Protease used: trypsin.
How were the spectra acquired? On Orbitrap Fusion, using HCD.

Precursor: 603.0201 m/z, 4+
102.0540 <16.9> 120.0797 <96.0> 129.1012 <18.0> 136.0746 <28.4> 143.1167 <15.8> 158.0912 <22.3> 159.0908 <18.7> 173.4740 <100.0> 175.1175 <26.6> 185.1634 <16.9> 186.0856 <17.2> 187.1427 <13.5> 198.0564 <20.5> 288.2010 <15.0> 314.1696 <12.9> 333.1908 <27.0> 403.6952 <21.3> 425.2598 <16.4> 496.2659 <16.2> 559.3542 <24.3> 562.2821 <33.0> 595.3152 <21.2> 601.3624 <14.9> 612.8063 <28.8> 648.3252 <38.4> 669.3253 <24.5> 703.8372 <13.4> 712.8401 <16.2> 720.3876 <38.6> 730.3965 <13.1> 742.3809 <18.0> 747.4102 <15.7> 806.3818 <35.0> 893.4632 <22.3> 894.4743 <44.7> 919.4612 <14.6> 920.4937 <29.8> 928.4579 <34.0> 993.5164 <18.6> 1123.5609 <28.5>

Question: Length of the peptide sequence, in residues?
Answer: It contains 20 residues.

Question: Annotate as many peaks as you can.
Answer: 120.0797 -> imm(F), 648.3252 -> y11 2+, 806.3818 -> y6, 562.2821 -> y9 2+, 612.8063 -> y10 2+, 1123.5609 -> y9, 175.1175 -> y1, 669.3253 -> y5, 158.0912 -> a2, 403.6952 -> y6 2+, 186.0856 -> b2, 102.0540 -> imm(E), 425.2598 -> y3, 712.8401 -> y12 2+, 288.2010 -> y2, 919.4612 -> y7, 703.8372 -> y12-H2O 2+

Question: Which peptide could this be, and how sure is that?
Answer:
  NAFTC[Carbamidomethyl]FDEEATGFIHEDHLR (prob. 0.99)

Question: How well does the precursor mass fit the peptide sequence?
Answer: Compared with the calculated m/z (603.0196), the error amounts to +0.9 ppm.